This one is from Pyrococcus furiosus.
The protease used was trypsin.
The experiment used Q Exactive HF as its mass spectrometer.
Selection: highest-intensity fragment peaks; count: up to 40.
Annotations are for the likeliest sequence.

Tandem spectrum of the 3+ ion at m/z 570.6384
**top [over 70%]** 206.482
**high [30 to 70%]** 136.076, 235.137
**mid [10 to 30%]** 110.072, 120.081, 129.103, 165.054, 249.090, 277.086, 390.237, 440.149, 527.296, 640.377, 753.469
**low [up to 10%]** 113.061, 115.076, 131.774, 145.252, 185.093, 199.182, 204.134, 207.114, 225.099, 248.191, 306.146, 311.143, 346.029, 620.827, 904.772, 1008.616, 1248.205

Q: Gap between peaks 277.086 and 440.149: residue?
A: It works out to 163.063, which fits tyrosine (Y) (residue mass 163.063).

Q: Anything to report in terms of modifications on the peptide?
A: Yes - oxidation on M1.

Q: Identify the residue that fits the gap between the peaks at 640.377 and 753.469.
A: Peak-to-peak difference 113.092; matches leucine or isoleucine (L/I), residue mass 113.084.

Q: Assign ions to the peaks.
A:
110.07,imm(H)
129.10,y1-H2O
136.08,imm(Y)
204.13,y2
225.10,int. HS
249.09,a2
277.09,b2
306.15,int. YAA
390.24,y4
440.15,b3
527.30,y5
640.38,y6
753.47,y7
1008.62,y10

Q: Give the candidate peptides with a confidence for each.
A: M[+15.9949]EYVYAALLLHSVGK [0.99]

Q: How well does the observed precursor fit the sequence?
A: m/z calculated: 570.6359. Resulting error: +4.4 ppm.

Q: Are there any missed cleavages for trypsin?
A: No missed sites.

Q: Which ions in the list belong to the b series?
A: b2 and b3.

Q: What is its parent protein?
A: Large ribosomal subunit protein P1 (rpl12, Q8TZJ7), residues 1 to 15.